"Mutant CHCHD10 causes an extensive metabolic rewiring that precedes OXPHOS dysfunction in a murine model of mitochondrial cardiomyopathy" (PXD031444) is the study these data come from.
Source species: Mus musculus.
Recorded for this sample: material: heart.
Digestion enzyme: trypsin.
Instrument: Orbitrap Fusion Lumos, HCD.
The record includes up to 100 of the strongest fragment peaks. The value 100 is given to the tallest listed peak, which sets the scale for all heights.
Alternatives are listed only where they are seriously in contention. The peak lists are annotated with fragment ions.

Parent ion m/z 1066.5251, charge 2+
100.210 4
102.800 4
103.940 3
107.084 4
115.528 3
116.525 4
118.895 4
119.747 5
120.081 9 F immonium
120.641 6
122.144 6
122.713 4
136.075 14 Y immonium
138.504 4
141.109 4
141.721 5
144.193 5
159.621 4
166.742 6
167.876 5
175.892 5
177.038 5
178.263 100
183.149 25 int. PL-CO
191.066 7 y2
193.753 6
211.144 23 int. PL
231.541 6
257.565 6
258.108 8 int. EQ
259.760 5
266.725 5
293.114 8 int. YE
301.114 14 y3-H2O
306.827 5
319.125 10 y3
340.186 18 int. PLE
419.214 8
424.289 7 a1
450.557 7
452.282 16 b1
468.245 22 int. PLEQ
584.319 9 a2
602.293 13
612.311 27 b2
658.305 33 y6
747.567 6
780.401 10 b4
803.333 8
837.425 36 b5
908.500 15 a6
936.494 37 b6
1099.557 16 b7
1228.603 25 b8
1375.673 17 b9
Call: (+304.21)-FC(+57.02)PAGVYEFVPLEQGD
Conf.: 0.99
Competing matches: -
Modifications: a TMTpro tag on the N-terminus and carbamidomethylation on C2 | Monoisotopic mass: 2131.0257 Da | Share of listed intensity explained: 60% | Bonds covered: 11 of 15 | Protein: Electron transfer flavoprotein-ubiquinone oxidoreductase, mitochondrial (Etfdh, Q921G7) | Taxon: Mus musculus | Neutral mass: 2131.036 Da | Cleavage: one end was not made by the enzyme | Residues whose order the peaks leave open: P3-A4, P11-E13, G15-D16